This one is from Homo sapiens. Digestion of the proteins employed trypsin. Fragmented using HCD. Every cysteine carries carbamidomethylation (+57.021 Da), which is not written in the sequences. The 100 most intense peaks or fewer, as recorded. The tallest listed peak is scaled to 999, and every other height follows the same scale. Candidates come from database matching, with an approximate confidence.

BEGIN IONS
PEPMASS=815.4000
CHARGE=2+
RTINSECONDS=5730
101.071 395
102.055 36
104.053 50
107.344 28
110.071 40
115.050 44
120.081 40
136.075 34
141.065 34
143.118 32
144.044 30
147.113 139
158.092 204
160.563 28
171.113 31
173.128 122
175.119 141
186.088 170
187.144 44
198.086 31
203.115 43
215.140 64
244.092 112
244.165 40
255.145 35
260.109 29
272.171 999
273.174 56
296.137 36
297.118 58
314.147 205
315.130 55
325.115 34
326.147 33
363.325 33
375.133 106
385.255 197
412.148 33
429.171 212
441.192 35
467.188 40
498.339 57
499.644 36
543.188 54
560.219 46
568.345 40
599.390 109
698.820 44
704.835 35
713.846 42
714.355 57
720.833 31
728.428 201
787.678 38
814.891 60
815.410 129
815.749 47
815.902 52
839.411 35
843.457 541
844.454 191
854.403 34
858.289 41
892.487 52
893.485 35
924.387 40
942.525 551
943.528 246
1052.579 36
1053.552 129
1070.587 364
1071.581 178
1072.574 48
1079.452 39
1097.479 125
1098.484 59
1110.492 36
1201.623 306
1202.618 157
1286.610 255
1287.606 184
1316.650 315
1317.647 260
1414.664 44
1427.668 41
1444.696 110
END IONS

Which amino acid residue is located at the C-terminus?
Arginine, R.

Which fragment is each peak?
[(175.119, "y1"), (272.171, "y2"), (385.255, "y3"), (498.339, "y4"), (599.390, "y5"), (728.428, "y6"), (843.457, "y7"), (942.525, "y8"), (1070.587, "y9"), (1201.623, "y10"), (1316.650, "y11"), (1444.696, "y12"), (186.088, "b2"), (314.147, "b3"), (429.171, "b4"), (560.219, "b5"), (255.145, "y2-NH3"), (1052.579, "y9-H2O"), (1053.552, "y9-NH3"), (1427.668, "y12-NH3"), (713.846, "y12-H2O 2+"), (714.355, "y12-NH3 2+"), (296.137, "b3-H2O"), (297.118, "b3-NH3"), (412.148, "b4-NH3"), (543.188, "b5-NH3"), (158.092, "a2"), (187.144, "internal-TL-CO"), (215.140, "internal-TL"), (244.092, "internal-QD"), (315.130, "internal-AQD"), (375.133, "internal-QDM"), (101.071, "Q immonium"), (102.055, "E immonium"), (104.053, "M immonium"), (273.174, "y2 13C"), (844.454, "y7 13C"), (943.528, "y8 13C"), (1071.581, "y9 13C"), (1202.618, "y10 13C"), (1317.647, "y11 13C")]

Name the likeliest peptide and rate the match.
NAQDMQVDETLIPR
ID confidence: 0.99

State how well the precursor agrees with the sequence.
+1.6 ppm, based on a calculated m/z of 815.3987.

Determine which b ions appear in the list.
b2, b3, b4 and b5.

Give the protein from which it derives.
Sodium-dependent phosphate transport protein 4 (SLC17A3, O00476), residues 16 to 29.

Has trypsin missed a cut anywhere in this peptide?
The peptide contains none.